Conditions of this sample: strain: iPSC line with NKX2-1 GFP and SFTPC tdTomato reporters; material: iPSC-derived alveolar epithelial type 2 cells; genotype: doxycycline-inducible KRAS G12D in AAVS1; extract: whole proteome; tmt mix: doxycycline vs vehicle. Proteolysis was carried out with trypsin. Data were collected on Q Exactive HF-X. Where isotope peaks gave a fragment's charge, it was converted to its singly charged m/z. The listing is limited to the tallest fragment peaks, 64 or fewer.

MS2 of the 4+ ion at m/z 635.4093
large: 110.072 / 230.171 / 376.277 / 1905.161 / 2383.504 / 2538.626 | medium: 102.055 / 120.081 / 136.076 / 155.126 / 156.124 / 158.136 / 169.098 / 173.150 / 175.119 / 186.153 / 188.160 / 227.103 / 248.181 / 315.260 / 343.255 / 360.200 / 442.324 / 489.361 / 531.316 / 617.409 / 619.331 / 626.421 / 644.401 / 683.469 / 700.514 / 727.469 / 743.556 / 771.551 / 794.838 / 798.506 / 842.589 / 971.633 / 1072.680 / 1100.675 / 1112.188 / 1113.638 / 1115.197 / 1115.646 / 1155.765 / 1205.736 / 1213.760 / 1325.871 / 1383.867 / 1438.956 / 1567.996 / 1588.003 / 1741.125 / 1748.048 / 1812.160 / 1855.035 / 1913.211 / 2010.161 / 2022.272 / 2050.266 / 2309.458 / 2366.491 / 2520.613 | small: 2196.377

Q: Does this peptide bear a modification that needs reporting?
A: Yes. Reportable: a TMT 6/10/11-plex tag on the N-terminus, a TMT 6/10/11-plex tag on K2, a TMT 6/10/11-plex tag on K10 and a TMT 6/10/11-plex tag on K15.

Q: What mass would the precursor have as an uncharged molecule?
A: By the relation M = (m/z − 1.00728) × 4, M is 2537.608 Da.

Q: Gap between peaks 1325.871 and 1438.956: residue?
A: The gap comes to 113.085. The residue that fits is leucine or isoleucine (L/I), residue mass 113.084.

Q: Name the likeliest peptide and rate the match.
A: [TMT6plex]-LK[TMT6plex]AAEEIGIK[TMT6plex]ATHIK[TMT6plex] (secure, 99%)

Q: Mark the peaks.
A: 376.277 (y1+), 489.361 (y2+), 626.421 (y3+), 727.469 (y4+), 798.506 (y5+), 1155.765 (y6+), 1325.871 (y8+), 1438.956 (y9+), 1567.996 (y10+), 2196.377 (y14+), 343.255 (b1+), 700.514 (b2+), 771.551 (b3+), 842.589 (b4+), 971.633 (b5+), 1100.675 (b6+), 1213.760 (b7+), 1383.867 (b9+), 1741.125 (b10+), 1812.160 (b11+), 1913.211 (b12+), 2050.266 (b13+), 315.260 (a1+), 743.556 (a3+), 1072.680 (a6+), 2022.272 (a13+), 2538.626 (precursor+), 102.055 (Imm-E), 110.072 (Imm-H), 230.171 (cleaved tag)

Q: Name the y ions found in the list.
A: y1, y2, y3, y4, y5, y6, y8, y9, y10 and y14.

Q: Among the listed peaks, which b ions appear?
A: b1, b2, b3, b4, b5, b6, b7, b9, b10, b11, b12 and b13.